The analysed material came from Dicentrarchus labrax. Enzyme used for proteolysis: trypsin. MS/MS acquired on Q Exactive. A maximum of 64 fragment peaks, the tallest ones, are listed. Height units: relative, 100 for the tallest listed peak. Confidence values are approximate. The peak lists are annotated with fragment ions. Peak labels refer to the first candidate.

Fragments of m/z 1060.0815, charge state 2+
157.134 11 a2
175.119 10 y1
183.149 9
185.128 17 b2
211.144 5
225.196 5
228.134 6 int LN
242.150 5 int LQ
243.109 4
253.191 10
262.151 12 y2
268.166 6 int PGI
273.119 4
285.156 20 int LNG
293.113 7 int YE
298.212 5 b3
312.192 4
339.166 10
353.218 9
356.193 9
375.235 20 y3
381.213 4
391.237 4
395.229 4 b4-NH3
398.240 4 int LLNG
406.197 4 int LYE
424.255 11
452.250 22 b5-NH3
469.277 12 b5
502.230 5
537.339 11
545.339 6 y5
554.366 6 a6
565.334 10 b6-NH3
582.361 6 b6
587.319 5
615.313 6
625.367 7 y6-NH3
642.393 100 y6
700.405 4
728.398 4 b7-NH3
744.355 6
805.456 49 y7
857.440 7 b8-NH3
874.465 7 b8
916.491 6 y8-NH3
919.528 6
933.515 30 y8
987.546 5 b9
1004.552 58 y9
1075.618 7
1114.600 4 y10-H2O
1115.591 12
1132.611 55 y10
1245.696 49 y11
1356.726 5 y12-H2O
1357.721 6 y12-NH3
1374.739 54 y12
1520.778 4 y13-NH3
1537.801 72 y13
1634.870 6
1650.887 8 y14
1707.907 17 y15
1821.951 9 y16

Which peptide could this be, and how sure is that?
ALLNGLYELQAQYPGILSR
Confidence: 99%

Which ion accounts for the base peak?
The annotation at m/z 642.393 is y6, which stands for the last 6 residues (PGILSR), charge 1+.

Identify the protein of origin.
4-aminobutyrate aminotransferase, mitochondrial (abat, A0A8C4DWV3), residues 421 to 439.

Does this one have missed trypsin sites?
No missed sites.